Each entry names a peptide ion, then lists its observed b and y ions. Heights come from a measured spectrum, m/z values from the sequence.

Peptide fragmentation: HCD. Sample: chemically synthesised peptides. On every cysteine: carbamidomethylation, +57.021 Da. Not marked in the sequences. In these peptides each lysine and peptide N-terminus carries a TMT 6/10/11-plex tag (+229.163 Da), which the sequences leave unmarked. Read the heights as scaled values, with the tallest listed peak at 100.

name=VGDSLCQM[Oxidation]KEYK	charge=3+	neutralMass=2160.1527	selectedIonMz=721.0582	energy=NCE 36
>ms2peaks
mz=501.287 | rel_int=100 | ann=b3+
mz=329.239 | rel_int=40 | ann=b1+
mz=539.339 | rel_int=35 | ann=y2+
mz=376.276 | rel_int=33 | ann=y1+
mz=668.382 | rel_int=26 | ann=y3+
mz=701.403 | rel_int=23 | ann=b5+
mz=513.323 | rel_int=19 | ann=y4++
mz=588.319 | rel_int=19 | ann=b4+
mz=861.434 | rel_int=19 | ann=b6+
mz=830.944 | rel_int=12 | ann=y9++
mz=386.260 | rel_int=11 | ann=b2+
mz=989.492 | rel_int=9 | ann=b7+
mz=916.968 | rel_int=7 | ann=y11++
mz=1025.640 | rel_int=5 | ann=y4+
mz=586.841 | rel_int=4 | ann=y5++
mz=730.886 | rel_int=4 | ann=y7++
mz=811.918 | rel_int=4 | ann=b10++
mz=650.870 | rel_int=2 | ann=y6++
mz=747.396 | rel_int=2 | ann=b9++
END

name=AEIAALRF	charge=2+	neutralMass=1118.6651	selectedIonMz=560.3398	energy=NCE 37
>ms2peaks
mz=685.408 | rel_int=100 | ann=b5+
mz=614.371 | rel_int=66 | ann=b4+
mz=543.334 | rel_int=29 | ann=b3+
mz=430.250 | rel_int=27 | ann=b2+
mz=798.492 | rel_int=27 | ann=b6+
mz=477.800 | rel_int=25 | ann=b7++
mz=690.430 | rel_int=22 | ann=y6+
mz=819.472 | rel_int=21 | ann=y7+
mz=301.207 | rel_int=12 | ann=b1+
mz=577.346 | rel_int=11 | ann=y5+
mz=166.086 | rel_int=5 | ann=y1+
mz=322.187 | rel_int=5 | ann=y2+
mz=506.309 | rel_int=4 | ann=y4+
mz=435.271 | rel_int=3 | ann=y3+
END

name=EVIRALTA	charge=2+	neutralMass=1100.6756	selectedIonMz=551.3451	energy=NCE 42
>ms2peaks
mz=458.281 | rel_int=100 | ann=b2+
mz=364.237 | rel_int=70 | ann=b4++
mz=191.103 | rel_int=52 | ann=y2+
mz=571.365 | rel_int=52 | ann=b3+
mz=359.213 | rel_int=49 | ann=b1+
mz=743.477 | rel_int=39 | ann=y7+
mz=399.755 | rel_int=17 | ann=b5++
mz=456.297 | rel_int=17 | ann=b6++
mz=506.821 | rel_int=14 | ann=b7++
mz=644.409 | rel_int=14 | ann=y6+
mz=531.325 | rel_int=10 | ann=y5+
mz=727.466 | rel_int=3 | ann=b4+
mz=798.503 | rel_int=2 | ann=b5+
END

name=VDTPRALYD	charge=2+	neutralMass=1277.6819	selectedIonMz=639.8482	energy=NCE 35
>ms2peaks
mz=444.266 | rel_int=100 | ann=b2+
mz=835.431 | rel_int=67 | ann=y7+
mz=573.329 | rel_int=58 | ann=b8++
mz=545.313 | rel_int=37 | ann=b3+
mz=399.737 | rel_int=35 | ann=b5++
mz=297.108 | rel_int=26 | ann=y2+
mz=329.239 | rel_int=24 | ann=b1+
mz=950.458 | rel_int=24 | ann=y8+
mz=734.383 | rel_int=19 | ann=y6+
mz=491.798 | rel_int=17 | ann=b7++
mz=435.256 | rel_int=11 | ann=b6++
END

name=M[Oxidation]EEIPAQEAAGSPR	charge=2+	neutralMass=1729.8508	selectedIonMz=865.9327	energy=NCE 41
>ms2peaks
mz=983.490 | rel_int=100 | ann=y10+
mz=558.299 | rel_int=62 | ann=y6+
mz=272.172 | rel_int=49 | ann=y2+
mz=635.291 | rel_int=28 | ann=b3+
mz=1096.575 | rel_int=27 | ann=y11+
mz=175.119 | rel_int=26 | ann=y1+
mz=748.375 | rel_int=24 | ann=b4+
mz=416.225 | rel_int=18 | ann=y4+
mz=1354.660 | rel_int=18 | ann=y13+
mz=1225.617 | rel_int=17 | ann=y12+
mz=487.262 | rel_int=15 | ann=y5+
mz=359.204 | rel_int=11 | ann=y3+
mz=687.342 | rel_int=11 | ann=y7+
mz=377.206 | rel_int=10 | ann=b1+
mz=886.438 | rel_int=10 | ann=y9+
mz=506.248 | rel_int=8 | ann=b2+
mz=815.401 | rel_int=7 | ann=y8+
mz=916.465 | rel_int=4 | ann=b6+
mz=492.249 | rel_int=1 | ann=y10++
END

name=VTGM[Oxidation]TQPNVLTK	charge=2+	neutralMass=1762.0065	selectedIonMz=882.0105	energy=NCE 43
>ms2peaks
mz=329.239 | rel_int=100 | ann=b1+
mz=376.276 | rel_int=89 | ann=y1+
mz=477.323 | rel_int=80 | ann=y2+
mz=487.308 | rel_int=55 | ann=b3+
mz=590.407 | rel_int=50 | ann=y3+
mz=430.286 | rel_int=42 | ann=b2+
mz=900.572 | rel_int=41 | ann=y6+
mz=689.476 | rel_int=13 | ann=y4+
mz=634.343 | rel_int=8 | ann=b4+
mz=1028.630 | rel_int=7 | ann=y7+
mz=803.519 | rel_int=6 | ann=y5+
mz=735.391 | rel_int=4 | ann=b5+
mz=863.449 | rel_int=4 | ann=b6+
mz=1129.678 | rel_int=2 | ann=y8+
END

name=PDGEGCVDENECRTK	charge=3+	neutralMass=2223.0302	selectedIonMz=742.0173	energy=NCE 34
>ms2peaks
mz=583.295 | rel_int=100 | ann=y7++
mz=442.250 | rel_int=50 | ann=b2+
mz=891.901 | rel_int=50 | ann=y13++
mz=397.231 | rel_int=33 | ann=y4++
mz=518.774 | rel_int=33 | ann=y6++
mz=1059.461 | rel_int=33 | ann=b8+
mz=477.323 | rel_int=17 | ann=y2+
END

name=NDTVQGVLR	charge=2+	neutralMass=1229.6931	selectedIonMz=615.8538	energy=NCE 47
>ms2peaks
mz=175.119 | rel_int=100 | ann=y1+
mz=560.288 | rel_int=68 | ann=b3+
mz=459.240 | rel_int=66 | ann=b2+
mz=659.356 | rel_int=38 | ann=b4+
mz=844.436 | rel_int=34 | ann=b6+
mz=772.468 | rel_int=33 | ann=y7+
mz=787.415 | rel_int=23 | ann=b5+
mz=344.213 | rel_int=18 | ann=b1+
mz=444.293 | rel_int=13 | ann=y4+
mz=288.203 | rel_int=8 | ann=y2+
mz=572.352 | rel_int=6 | ann=y5+
mz=671.420 | rel_int=6 | ann=y6+
mz=887.495 | rel_int=5 | ann=y8+
mz=943.505 | rel_int=5 | ann=b7+
END